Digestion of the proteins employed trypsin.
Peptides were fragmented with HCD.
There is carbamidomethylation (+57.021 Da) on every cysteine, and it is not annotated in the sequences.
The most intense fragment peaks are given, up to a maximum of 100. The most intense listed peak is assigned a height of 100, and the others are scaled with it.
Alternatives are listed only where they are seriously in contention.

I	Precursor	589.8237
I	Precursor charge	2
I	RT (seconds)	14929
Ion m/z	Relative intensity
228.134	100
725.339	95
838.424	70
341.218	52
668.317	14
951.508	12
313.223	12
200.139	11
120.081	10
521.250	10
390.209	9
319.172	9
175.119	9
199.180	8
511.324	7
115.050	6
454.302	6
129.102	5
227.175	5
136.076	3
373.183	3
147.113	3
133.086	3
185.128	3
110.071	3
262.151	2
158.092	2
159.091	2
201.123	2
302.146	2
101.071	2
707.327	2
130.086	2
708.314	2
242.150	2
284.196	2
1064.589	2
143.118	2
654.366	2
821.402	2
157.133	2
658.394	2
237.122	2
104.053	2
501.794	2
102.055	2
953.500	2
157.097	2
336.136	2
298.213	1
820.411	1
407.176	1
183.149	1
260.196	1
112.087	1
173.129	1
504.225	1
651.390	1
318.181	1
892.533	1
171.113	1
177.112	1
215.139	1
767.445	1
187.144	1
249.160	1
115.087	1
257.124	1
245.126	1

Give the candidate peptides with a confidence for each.
[Carbamyl]-ALILGFMAGSR
Certainty: 0.99

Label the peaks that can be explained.
175.119 y1 | 262.151 y2 | 319.172 y3 | 390.209 y4 | 521.250 y5 | 668.317 y6 | 725.339 y7 | 838.424 y8 | 951.508 y9 | 1064.589 y10 | 115.050 b1 | 228.134 b2 | 341.218 b3 | 454.302 b4 | 511.324 b5 | 658.394 b6 | 158.092 y1-NH3 | 245.126 y2-NH3 | 302.146 y3-NH3 | 373.183 y4-NH3 | 504.225 y5-NH3 | 707.327 y7-H2O | 708.314 y7-NH3 | 820.411 y8-H2O | 821.402 y8-NH3 | 200.139 a2 | 313.223 a3 | 143.118 LG-CO internal | 171.113 LG internal | 199.180 LI-CO internal | 227.175 LI internal | 284.196 ILG internal | 318.181 LGF internal | 336.136 GFM internal | 407.176 GFMA internal | 104.053 imm. M | 112.087 imm. R-NH3 | 120.081 imm. F

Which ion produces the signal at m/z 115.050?
The peak at m/z 115.050 belongs to b1, i.e. the first residue (A), charge 1+.

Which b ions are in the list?
b1, b2, b3, b4, b5 and b6.